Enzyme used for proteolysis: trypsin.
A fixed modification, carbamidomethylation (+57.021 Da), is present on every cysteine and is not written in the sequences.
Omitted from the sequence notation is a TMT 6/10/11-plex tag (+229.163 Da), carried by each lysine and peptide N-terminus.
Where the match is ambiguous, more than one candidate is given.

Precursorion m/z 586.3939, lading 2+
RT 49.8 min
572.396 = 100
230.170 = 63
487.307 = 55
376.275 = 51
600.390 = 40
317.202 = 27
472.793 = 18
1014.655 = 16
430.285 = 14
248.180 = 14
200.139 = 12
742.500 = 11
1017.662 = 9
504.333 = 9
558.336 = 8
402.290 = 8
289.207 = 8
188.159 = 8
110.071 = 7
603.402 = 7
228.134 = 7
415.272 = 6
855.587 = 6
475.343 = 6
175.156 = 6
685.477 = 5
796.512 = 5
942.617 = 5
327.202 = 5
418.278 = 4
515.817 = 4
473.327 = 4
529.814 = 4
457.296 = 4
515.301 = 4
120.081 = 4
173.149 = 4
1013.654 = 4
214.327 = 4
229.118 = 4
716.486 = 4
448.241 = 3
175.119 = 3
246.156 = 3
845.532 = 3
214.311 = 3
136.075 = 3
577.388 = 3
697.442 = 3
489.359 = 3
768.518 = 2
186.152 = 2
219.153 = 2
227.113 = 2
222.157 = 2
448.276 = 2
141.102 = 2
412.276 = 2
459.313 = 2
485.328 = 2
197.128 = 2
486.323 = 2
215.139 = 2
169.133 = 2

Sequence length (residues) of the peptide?
Residues: 7.

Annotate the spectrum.
169.133,int PV-CO
197.128,int PV
230.170,tag ion
289.207,a1+
317.202,b1+
376.275,y1+
402.290,a2+
412.276,b2-H2O+
430.285,b2+
459.313,a3+
475.343,y2+
487.307,b3+
572.396,y3+
577.388,parent-H2O++
600.390,b4+
685.477,y4+
697.442,b5+
742.500,y5+
768.518,a6+
796.512,b6+
855.587,y6+

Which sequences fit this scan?
#1 SLGLPVK (prob. 99%)

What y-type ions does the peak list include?
y1, y2, y3, y4, y5 and y6.

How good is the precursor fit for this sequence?
The computed m/z is 586.3944; the error is therefore -0.8 ppm.